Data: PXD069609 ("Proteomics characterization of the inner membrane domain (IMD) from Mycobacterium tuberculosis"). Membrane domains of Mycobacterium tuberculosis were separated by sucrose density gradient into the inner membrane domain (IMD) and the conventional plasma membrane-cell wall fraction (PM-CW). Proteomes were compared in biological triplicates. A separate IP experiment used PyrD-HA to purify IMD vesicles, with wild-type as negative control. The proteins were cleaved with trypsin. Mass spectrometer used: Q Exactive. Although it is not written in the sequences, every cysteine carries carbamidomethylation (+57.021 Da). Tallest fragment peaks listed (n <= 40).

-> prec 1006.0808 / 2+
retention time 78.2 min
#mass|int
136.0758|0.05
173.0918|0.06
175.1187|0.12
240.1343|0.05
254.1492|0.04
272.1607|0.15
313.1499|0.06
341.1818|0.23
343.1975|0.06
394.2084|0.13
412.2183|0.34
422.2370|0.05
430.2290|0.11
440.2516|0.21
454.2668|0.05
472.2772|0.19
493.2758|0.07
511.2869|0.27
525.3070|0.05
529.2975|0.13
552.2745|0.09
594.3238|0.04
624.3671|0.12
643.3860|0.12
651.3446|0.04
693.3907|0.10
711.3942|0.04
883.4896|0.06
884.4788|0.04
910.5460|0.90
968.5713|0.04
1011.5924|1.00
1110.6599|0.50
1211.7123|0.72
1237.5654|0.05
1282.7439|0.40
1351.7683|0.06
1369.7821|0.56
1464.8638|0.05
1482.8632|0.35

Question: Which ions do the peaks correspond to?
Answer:
| m/z | ion |
|---|---|
| 175.1187 | y1 +R |
| 643.3860 | y6 |
| 910.5460 | y9 +PAV |
| 1011.5924 | y10 +T |
| 1110.6599 | y11 +V |
| 1211.7123 | y12 +T |
| 1282.7439 | y13 +A |
| 1369.7821 | y14 +S |
| 1482.8632 | y15 +L |
| 173.0918 | b2 +TA |
| 272.1607 | b3 +V |
| 343.1975 | b4 +A |
| 430.2290 | b5 +S |
| 529.2975 | b6 +V |
| 1351.7683 | y14-H2O |
| 1464.8638 | y15-H2O |
| 254.1492 | b3-H2O |
| 412.2183 | b5-H2O |
| 511.2869 | b6-H2O |
| 624.3671 | b7-H2O |
| 883.4896 | b10-H2O |
| 884.4788 | b10-H2O 13C |

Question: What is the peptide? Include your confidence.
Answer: TAVASVLSATVTPAVVANALR - 99%

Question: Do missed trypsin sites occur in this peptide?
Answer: Missed sites: 0.